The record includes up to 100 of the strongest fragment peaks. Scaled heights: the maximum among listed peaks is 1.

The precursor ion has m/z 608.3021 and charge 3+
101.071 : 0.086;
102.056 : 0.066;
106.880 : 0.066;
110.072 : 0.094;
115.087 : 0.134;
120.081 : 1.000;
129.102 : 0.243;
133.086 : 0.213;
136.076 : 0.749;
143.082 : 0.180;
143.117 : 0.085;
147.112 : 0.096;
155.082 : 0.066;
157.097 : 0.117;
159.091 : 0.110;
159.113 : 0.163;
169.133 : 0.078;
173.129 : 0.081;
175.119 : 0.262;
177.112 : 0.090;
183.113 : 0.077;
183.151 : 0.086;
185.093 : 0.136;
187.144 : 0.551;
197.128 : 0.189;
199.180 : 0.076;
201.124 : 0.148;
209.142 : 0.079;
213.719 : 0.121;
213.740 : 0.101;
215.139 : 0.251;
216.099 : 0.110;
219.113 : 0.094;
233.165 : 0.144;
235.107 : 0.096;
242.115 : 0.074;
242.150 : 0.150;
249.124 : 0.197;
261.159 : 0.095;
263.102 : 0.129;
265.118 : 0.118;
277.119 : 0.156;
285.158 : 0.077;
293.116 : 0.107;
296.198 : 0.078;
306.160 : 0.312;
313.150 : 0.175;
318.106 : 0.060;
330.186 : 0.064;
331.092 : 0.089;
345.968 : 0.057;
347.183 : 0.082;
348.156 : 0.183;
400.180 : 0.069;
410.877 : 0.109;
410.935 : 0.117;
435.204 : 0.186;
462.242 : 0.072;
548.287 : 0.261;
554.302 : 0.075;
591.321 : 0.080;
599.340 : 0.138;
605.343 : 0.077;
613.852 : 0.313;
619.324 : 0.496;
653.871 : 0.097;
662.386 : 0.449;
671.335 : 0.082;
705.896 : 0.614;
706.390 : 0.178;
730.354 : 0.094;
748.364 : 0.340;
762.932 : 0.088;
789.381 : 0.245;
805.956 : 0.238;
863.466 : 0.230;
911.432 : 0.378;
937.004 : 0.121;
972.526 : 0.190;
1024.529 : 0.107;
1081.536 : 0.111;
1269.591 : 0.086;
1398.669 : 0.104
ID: AAVPSGASTGIYEALEMR
Probability: 99%
Matched intensity: 29%
Source protein: Enolase (DPMN_159151, A0A9D4IQG2)
Residues: 33-50
Order not shown by the fragments: P4-T9, G10-I11
Labelled peaks: 136.076 immonium Y, 619.324 y5, 911.432 y7, 748.364 y6, 306.160 y2, 175.119 y1, 548.287 y4, 435.204 y3, 143.082 b2, 313.150 internal-PSGA, 242.150 b3, 115.087 a2, 1081.536 y9, 216.099 internal-SGA, 730.354 y6-H2O, 242.115 internal-PSG, 400.180 internal-PSGAS, 102.056 immonium E

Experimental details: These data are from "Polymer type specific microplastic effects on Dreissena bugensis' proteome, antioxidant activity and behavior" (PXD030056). The origin of the sample is Dreissena rostriformis bugensis. Sample details: material: digestive gland. Cleaved with trypsin. Spectrometer: Q Exactive HF-X.